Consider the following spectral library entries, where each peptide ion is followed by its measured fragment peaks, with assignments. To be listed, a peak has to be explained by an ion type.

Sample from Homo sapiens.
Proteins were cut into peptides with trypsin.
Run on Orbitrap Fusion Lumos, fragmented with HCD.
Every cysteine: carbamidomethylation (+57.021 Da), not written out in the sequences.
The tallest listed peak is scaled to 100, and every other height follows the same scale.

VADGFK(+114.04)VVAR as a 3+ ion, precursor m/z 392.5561
120.080	48	imm(F)
143.117	25	a2
171.113	23	b2
175.119	40	y1
229.130	9	y2-NH3
244.091	13	int(ADG)
246.155	34	y2
345.225	58	y3
417.257	10	y6^2+
444.293	100	y4
686.432	28	y5
833.501	12	y6
890.518	10	y7
891.524	12	y7 isotope
How sure: confident, 99%

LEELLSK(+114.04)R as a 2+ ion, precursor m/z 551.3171
175.120	11	y1
215.138	55	a2
243.133	58	b2
372.178	44	b3
504.289	52	y3
617.373	53	y4
730.453	43	y5
859.502	100	y6
988.553	22	y7
How sure: confident, 99%

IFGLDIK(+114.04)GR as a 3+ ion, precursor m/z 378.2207
120.080	100	imm(F)
143.117	50	int(GL-CO)
171.112	16	int(GL)
175.118	13	y1
177.101	8	int(FG-CO)
201.123	14	int(LD-CO)
205.096	19	int(FG)
229.118	8	int(LD)
232.140	49	y2
233.164	32	a2
261.159	15	b2
286.140	16	int(GLD)
318.179	11	b3
433.210	15	int(FGLD)
474.280	63	y3
587.362	33	y4
702.391	75	y5
815.473	19	y6
872.492	20	y7
How sure: confident, 99%